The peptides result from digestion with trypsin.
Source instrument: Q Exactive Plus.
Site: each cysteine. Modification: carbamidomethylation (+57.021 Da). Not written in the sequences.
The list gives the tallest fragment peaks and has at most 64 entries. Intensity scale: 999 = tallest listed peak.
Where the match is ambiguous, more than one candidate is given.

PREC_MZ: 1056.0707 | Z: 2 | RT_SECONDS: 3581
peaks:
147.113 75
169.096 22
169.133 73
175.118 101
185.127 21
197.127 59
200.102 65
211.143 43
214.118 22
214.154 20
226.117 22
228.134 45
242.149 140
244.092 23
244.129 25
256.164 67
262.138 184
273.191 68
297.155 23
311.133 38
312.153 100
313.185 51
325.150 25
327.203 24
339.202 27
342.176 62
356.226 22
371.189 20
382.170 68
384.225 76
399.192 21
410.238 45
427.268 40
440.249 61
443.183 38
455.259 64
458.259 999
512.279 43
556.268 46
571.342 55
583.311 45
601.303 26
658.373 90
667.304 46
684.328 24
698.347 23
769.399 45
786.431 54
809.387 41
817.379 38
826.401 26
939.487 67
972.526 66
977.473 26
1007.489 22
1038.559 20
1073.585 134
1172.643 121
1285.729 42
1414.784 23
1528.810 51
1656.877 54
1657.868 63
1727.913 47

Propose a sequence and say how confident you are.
{"AALQAGADQIVTSVQSIPVDK": "confident"}

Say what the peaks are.
147.11 [y1], 262.14 [y2], 458.26 [y4], 571.34 [y5], 658.37 [y6], 786.43 [y7], 972.53 [y9], 1073.59 [y10], 1172.64 [y11], 1285.73 [y12], 1528.81 [y14], 1656.88 [y16], 1727.91 [y17], 256.16 [b3], 384.23 [b4], 455.26 [b5], 512.28 [b6], 583.31 [b7], 698.35 [b8], 826.40 [b9], 939.49 [b10], 1038.56 [b11], 244.13 [y2-H2O], 440.25 [y4-H2O], 769.40 [y7-NH3], 356.23 [a4], 427.27 [a5], 169.13 [internal-PV-CO], 185.13 [internal-AL], 197.13 [internal-PV], 200.10 [internal-QA], 211.14 [internal-IP], 214.15 [internal-LQ-CO], 228.13 [internal-VQ], 242.15 [internal-LQ], 244.09 [internal-DQ], 312.15 [internal-PVD], 313.19 [internal-ALQ], 1657.87 [y16 isotope]

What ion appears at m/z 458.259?
m/z 458.259: y4, the last 4 residues (PVDK), charge 1+.

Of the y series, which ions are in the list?
y1, y2, y4, y5, y6, y7, y9, y10, y11, y12, y14, y16 and y17.

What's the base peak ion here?
Ion: y4. m/z: 458.259. Corresponds to the last 4 residues (PVDK), charge 1+.